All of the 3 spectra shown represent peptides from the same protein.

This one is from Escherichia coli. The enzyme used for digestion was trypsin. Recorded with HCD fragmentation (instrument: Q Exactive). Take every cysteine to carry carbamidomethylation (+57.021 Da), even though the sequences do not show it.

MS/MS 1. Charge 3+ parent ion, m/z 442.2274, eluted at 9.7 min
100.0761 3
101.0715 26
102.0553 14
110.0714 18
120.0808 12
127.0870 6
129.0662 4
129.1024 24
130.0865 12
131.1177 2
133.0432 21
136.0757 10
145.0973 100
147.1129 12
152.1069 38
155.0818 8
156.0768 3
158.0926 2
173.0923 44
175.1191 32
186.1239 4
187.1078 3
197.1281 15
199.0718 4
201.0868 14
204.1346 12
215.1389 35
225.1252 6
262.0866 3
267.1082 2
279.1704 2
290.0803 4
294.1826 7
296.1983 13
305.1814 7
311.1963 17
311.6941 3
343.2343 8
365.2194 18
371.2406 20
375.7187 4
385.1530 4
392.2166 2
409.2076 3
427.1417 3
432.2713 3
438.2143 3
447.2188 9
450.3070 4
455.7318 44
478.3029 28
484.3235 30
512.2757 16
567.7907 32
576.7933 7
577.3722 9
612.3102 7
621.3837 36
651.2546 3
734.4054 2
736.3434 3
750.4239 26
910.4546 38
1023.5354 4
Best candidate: TAEICEHLK(cr)R, 0.99
Fragment ions: y1 175.1191, y2 371.2406, y2(2+) 186.1239, y3 484.3235, y4 621.3837, y4(2+) 311.1963, y5 750.4239, y5(2+) 375.7187, y6 910.4546, y6(2+) 455.7318, y7 1023.5354, y7(2+) 512.2757, y8(2+) 576.7933, y9(2+) 612.3102, b2 173.0923, y1-NH3 158.0926, y6-NH3(2+) 447.2188, y8-H2O(2+) 567.7907, b2-H2O 155.0818, a2 145.0973, internal AE 201.0868, internal CE-CO 262.0866, internal EH 267.1082, internal CE 290.0803, internal CEH 427.1417, Imm-E 102.0553, Imm-H 110.0714, Imm-C(cam) 133.0432

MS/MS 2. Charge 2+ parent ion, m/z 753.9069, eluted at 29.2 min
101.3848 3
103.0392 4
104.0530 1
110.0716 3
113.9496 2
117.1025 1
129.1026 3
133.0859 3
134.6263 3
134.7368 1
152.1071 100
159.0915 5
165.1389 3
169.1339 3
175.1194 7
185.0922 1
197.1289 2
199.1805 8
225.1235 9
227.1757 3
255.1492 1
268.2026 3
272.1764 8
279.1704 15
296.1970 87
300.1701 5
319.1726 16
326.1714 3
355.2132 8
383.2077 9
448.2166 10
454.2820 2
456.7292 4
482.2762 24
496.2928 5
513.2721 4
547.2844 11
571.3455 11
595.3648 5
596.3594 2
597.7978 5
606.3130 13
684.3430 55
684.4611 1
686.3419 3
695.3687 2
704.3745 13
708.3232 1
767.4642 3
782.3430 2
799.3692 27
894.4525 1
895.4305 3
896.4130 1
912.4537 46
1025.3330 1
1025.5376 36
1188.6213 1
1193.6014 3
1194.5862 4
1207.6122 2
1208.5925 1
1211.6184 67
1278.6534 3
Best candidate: VK(cr)WILDHVEGSR, 0.99
Fragment ions: y1 175.1194, y3 319.1726, y4 448.2166, y5 547.2844, y6 684.3430, y7 799.3692, y8 912.4537, y8(2+) 456.7292, y9 1025.5376, y9(2+) 513.2721, y10 1211.6184, y10(2+) 606.3130, y11(2+) 704.3745, b2 296.1970, b3 482.2762, b4 595.3648, y7-NH3 782.3430, y8-NH3 895.4305, y10-H2O 1193.6014, y10-NH3 1194.5862, y10-NH3(2+) 597.7978, y11-H2O(2+) 695.3687, b2-NH3 279.1704, a2 268.2026, a3 454.2820, internal IL-CO 199.1805, internal IL 227.1757, internal WI-CO 272.1764, internal WI 300.1701, internal K(cr)W-CO 355.2132, internal K(cr)W 383.2077, internal K(cr)WI 496.2928, Imm-H 110.0716, Imm-W 159.0915

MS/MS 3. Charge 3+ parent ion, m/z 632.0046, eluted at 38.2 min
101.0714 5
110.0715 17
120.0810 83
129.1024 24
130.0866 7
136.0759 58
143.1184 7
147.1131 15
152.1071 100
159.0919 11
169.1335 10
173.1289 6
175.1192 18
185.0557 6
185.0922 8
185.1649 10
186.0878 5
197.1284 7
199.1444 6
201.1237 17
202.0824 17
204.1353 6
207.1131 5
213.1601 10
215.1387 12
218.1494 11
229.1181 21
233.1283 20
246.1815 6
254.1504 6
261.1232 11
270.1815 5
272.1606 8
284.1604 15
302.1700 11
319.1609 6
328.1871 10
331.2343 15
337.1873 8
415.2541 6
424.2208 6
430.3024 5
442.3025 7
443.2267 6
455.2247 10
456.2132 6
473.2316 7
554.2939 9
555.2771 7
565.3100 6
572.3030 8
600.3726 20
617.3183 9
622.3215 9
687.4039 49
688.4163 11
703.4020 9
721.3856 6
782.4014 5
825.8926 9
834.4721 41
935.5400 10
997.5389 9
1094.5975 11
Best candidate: SNTGLVIDPYFSGTK(cr)VK, 0.99
Fragment ions: y1 147.1131, y2 246.1815, y3 442.3025, y5 600.3726, y6 687.4039, y7 834.4721, y8 997.5389, y9 1094.5975, b2 202.0824, b5 473.2316, b6 572.3030, y1-H2O 129.1024, y1-NH3 130.0866, b2-NH3 185.0557, b5-H2O 455.2247, b5-NH3 456.2132, b6-H2O 554.2939, b6-NH3 555.2771, b8-H2O 782.4014, internal LV-CO 185.1649, internal ID-CO 201.1237, internal LV 213.1601, internal ID 229.1181, internal PY-CO 233.1283, internal TGL-H2O 254.1504, internal PY 261.1232, internal GLV 270.1815, internal TGL 272.1606, internal VID 328.1871, Imm-F 120.0810, Imm-Y 136.0759

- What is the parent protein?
  Glycerol kinase (glpK, P0A6F4).

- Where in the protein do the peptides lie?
  TAEICEHLKR (109-118), SNTGLVIDPYFSGTKVK (127-143), VKWILDHVEGSR (142-153).

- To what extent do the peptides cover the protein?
  The protein has 502 residues and they cover 37 of them (7%).